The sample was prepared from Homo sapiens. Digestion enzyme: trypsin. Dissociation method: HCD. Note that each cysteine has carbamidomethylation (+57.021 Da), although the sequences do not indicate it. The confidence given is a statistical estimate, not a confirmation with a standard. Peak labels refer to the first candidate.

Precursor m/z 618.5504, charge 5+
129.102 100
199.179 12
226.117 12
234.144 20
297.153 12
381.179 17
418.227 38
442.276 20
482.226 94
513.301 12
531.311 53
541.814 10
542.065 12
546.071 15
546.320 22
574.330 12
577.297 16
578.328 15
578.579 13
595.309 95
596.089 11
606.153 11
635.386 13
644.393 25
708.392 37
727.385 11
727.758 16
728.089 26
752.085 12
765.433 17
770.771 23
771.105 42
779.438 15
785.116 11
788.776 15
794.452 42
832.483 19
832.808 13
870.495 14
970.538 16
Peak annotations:
129.102	y_1-H2O
595.309	y_5
482.226	y_4
531.311	y_5-CH4SO
771.105	b_21 3+ M+1
794.452	b_22 3+
418.227	y_4-CH4SO
708.392	y_6
728.089	b_20 3+ M+1
644.393	y_6-CH4SO
770.771	b_21 3+
234.144	y_2
442.276	b_4
381.179	y_3
577.297	y_5-H2O
727.758	b_20 3+
635.386	b_12 2+
226.117	b_2-NH3
297.153	b_3-NH3
Proposed peptide: KNAKPLSFKVGVGKVIRGWDEALLTM(ox)SK
Match probability: 90%
Lower-ranked matches: none close
Mass error: -3.6 ppm
Explained intensity: 71%
Species: Homo sapiens
Neutral mass: 3087.716 Da
Residues the ladder does not order: K1-K4, P5-V12, G13-D20, S27-K28